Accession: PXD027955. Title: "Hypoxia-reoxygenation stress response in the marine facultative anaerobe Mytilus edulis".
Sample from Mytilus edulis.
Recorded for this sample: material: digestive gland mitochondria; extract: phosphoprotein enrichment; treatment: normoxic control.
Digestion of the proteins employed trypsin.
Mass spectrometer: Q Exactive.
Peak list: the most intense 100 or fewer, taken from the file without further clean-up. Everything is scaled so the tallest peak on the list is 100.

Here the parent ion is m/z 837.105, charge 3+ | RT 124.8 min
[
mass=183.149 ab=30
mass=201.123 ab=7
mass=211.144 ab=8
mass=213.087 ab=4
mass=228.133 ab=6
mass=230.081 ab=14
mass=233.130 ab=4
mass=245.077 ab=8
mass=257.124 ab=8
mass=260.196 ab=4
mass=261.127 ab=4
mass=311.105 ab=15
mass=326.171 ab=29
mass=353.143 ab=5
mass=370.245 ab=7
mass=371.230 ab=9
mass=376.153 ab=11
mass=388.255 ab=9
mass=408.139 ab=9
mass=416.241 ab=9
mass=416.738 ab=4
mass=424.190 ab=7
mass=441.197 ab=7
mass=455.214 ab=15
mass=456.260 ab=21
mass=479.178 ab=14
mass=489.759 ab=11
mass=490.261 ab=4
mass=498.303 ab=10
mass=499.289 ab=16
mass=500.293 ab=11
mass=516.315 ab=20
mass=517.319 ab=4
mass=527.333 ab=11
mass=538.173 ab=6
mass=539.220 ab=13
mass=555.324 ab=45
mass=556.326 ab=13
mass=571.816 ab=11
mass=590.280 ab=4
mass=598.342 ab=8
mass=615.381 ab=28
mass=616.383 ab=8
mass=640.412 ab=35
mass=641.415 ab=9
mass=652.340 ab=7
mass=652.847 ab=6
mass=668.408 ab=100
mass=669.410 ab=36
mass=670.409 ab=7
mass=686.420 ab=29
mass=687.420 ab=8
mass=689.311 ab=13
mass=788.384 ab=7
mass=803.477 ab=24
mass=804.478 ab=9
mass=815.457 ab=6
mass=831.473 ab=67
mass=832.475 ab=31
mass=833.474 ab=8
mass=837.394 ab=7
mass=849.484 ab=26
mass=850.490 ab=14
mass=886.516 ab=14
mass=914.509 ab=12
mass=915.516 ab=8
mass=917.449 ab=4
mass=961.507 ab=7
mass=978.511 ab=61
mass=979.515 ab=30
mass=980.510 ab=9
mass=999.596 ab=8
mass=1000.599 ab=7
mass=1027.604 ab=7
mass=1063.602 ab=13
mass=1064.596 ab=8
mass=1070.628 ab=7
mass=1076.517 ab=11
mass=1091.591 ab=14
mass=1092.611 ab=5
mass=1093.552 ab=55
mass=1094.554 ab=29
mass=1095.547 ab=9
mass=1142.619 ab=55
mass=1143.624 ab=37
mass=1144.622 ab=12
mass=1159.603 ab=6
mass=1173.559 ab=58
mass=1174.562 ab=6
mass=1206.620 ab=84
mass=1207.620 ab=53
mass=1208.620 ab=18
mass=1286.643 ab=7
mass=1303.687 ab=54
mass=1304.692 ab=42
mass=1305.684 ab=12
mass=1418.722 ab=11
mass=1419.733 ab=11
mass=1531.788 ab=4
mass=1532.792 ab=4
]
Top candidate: RGLEVIYM(ox)IDPIDEYAVQQLK - 99%
Modifications: oxidation on M8; Chemical formula: C113H181N27O35S; Explained intensity: 88%; Backbone bonds with an ion: 16 of 20; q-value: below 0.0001; Protein: HSP90A (MEDL_57432, A0A8S3UNI6); Protein positions: 763-783; Precursor neutral mass: 2508.293 Da
Ion assignments: b6 at 668.41; b10 at 1206.62; b7 at 831.47; b8 at 978.51; y9 at 1093.55; b10-CH4SO at 1142.62; b11 at 1303.69; b10 M+1 at 1207.62; b5 at 555.32; b11 M+1 at 1304.69; b10-CH4SO M+1 at 1143.62; b6 M+1 at 669.41; a6 at 640.41; b7 M+1 at 832.48; b8 M+1 at 979.52; internal PI-CO at 183.15; y9 M+1 at 1094.55; y6 at 686.42; internal IDP at 326.17; y5 at 615.38; y7 at 849.48; a7 at 803.48; b4 at 456.26; y4 at 516.32; b10 M+2 at 1208.62; y4-NH3 at 499.29; internal PIDE at 455.21; internal YM(ox) at 311.11; b9 at 1091.59; internal DEYA at 479.18; y7 M+1 at 850.49; b5 M+1 at 556.33; internal PIDEYA at 689.31; a9 at 1063.60; internal YM(ox)ID at 539.22; b8-CH4SO at 914.51; b11 M+2 at 1305.68; b10-CH4SO M+2 at 1144.62; internal M(ox)ID at 376.15; a5 at 527.33; y4-NH3 M+1 at 500.29; y9-NH3 at 1076.52; b8(2+) at 489.76; y12 M+1 at 1419.73; y12 at 1418.72; y4-H2O at 498.30; y3 at 388.26; internal DEY at 408.14; b7(2+) at 416.24; y3-NH3 at 371.23; a6 M+1 at 641.42; b8 M+2 at 980.51; a7 M+1 at 804.48; y6 M+1 at 687.42; y5 M+1 at 616.38; b7 M+2 at 833.47; a9 M+1 at 1064.60; internal QQ at 257.12; b8-CH4SO M+1 at 915.52; internal DE at 245.08; internal PI at 211.14; b6 M+2 at 670.41; b11(2+) at 652.34; internal IYM(ox) at 424.19; internal DPID at 441.20; b11-NH3 at 1286.64; y8-NH3 at 961.51; y3-H2O at 370.25; b11(2+) M+1 at 652.85; internal VQ at 228.13; internal M(ox)I-CO at 233.13; internal M(ox)I at 261.13; b13 M+1 at 1532.79; y4 M+1 at 517.32; b13 at 1531.79; internal DP at 213.09; b8(2+) M+1 at 490.26; b7(2+) M+1 at 416.74; y2 at 260.20